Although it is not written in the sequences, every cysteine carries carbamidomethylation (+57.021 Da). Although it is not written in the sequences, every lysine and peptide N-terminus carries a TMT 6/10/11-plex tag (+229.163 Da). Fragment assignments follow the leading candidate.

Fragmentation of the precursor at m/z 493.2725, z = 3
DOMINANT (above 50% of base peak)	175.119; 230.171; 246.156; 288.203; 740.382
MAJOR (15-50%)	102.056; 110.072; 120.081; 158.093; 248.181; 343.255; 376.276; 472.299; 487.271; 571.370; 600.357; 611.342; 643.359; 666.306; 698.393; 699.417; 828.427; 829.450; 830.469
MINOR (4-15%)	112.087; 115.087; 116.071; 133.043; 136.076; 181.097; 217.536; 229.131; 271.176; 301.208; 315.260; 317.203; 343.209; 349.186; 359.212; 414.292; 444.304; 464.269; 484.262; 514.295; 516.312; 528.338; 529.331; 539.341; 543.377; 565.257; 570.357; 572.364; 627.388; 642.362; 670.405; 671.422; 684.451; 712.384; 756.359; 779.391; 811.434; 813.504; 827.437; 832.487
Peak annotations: 175.119 is y1, 349.186 is y3, 565.257 is y5, 666.306 is y6, 779.391 is y7, 301.208 is b1, 487.271 is b3, 600.357 is b4, 158.093 is y1-NH3, 572.364 is a4, 102.056 is Imm-E, 112.087 is Imm-R-NH3, 230.171 is cleaved tag
Match: AGELVLTSESSR - very high
Monoisotopic mass: 1476.7987 Da
Precursor mass error: -2.0 ppm
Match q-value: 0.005
Source protein: Large ribosomal subunit protein mL62 (Mrpl58, A0A8I6GEF9)
Location: 181-192
Species: Rattus norvegicus
Precursor neutral mass: 1476.796 Da

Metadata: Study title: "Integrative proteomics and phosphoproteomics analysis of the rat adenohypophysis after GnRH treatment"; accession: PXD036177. The sample comes from Rattus norvegicus. Recorded for this sample: material: adenohypophysis; multiplexed conditions: negative control and GnRH (gonadorelin) treated. The protease used was trypsin. Data were collected with HCD fragmentation on Q Exactive HF.